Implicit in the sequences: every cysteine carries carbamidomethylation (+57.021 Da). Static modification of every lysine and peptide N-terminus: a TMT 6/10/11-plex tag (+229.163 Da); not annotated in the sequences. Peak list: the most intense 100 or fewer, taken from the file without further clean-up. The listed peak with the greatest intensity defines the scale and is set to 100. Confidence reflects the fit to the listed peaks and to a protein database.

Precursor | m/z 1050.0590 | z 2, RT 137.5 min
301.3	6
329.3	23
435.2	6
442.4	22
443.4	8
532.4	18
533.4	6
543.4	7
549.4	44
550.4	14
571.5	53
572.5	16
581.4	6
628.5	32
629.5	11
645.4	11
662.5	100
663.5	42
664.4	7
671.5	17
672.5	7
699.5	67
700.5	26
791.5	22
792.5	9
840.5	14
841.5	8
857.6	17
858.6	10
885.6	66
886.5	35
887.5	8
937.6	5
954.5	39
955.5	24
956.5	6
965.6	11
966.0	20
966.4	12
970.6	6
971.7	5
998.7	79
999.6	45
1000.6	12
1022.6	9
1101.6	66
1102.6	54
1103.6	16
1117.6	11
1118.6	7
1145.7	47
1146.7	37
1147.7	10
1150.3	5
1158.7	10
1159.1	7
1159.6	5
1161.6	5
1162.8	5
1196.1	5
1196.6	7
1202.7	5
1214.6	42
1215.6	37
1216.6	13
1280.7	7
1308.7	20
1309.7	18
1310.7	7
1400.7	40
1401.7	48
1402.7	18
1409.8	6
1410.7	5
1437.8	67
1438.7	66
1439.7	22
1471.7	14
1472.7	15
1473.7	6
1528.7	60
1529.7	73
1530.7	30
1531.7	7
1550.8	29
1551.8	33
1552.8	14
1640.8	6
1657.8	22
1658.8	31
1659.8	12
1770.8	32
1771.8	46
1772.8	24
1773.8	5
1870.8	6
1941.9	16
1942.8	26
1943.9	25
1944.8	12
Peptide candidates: {"VLEGAWIFYELPNYR": 0.99}
Modifications: only the fixed ones | Molecular formula: C99[13C]4H148N21[15N]O25 | Monoisotopic mass: 2098.1091 Da | Precursor error: -2.7 ppm | Share of listed intensity explained: 70% | Backbone bonds with an ion: 11 of 14 | Source protein: Gamma-crystallin S (CRYGS, P06504) | Residues: 132-146 | Measured neutral mass: 2098.103 Da
Interpreted peaks: 301.3 a1, 329.3 b1, 435.2 y3-NH3, 442.4 b2, 443.4 b2 13C, 532.4 y4-NH3, 533.4 y4-NH3 13C, 543.4 a3, 549.4 y4, 550.4 y4 13C, 571.5 b3, 572.5 b3 13C, 628.5 b4, 629.5 b4 13C, 645.4 y5-NH3, 662.5 y5, 663.5 y5 13C, 671.5 a5, 699.5 b5, 700.5 b5 13C, 791.5 y6, 792.5 y6 13C, 857.6 a6, 885.6 b6, 886.5 b6 13C, 937.6 y7-NH3, 954.5 y7, 955.5 y7 13C, 970.6 a7, 998.7 b7, 999.6 b7 13C, 1101.6 y8, 1102.6 y8 13C, 1145.7 b8, 1146.7 b8 13C, 1196.6 y9-H2O, 1214.6 y9, 1215.6 y9 13C, 1308.7 b9, 1309.7 b9 13C, 1400.7 y10, 1409.8 a10, 1437.8 b10, 1438.7 b10 13C, 1471.7 y11, 1472.7 y11 13C, 1528.7 y12, 1550.8 b11, 1551.8 b11 13C, 1640.8 y13-NH3, 1657.8 y13, 1770.8 y14

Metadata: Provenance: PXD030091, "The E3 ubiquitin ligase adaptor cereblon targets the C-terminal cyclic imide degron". The study covers Homo sapiens and Bos taurus. Enzyme: trypsin. Run on Orbitrap Fusion Lumos, fragmented with CID. Fragment tolerance: 0.5 m/z.